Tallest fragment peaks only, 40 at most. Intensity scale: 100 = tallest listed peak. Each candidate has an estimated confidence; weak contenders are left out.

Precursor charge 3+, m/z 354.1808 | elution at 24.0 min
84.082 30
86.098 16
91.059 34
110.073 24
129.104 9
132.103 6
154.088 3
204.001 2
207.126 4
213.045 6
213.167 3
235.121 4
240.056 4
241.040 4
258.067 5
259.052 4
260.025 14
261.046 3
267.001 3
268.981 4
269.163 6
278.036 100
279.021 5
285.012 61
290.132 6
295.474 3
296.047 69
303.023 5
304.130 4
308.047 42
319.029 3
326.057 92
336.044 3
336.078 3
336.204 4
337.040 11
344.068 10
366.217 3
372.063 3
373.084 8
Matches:
* KEDNHAPHL | 90%
Calculated mass: 1059.5098 Da | Error: +10.2 ppm | Share of listed intensity explained: 14% | Bond coverage: 3 of 8 | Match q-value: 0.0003 | From protein: Myotubularin-related protein 13 (SBF2, Q86WG5) | Residues: 689-697 | Precursor neutral mass: 1059.521 Da | Order not fixed by the main ion series: K1-A6
Ions assigned:
  84.082 immonium K-NH3
  86.098 immonium L/I
  110.073 immonium H
  132.103 y1
  269.163 y2
  304.130 b5-NH3(2+)
  366.217 y3

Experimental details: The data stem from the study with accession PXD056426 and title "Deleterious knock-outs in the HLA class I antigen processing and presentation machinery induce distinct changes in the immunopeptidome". Sampled organism(s): Homo sapiens. Recorded for this sample: strain: HAP1; material: cultured cells; extract: HLA class I immunopeptides (W6/32 immunoprecipitation). The analysis was done without digesting the sample with a protease. MS instrument: Q Exactive HF | fragmentation: HCD.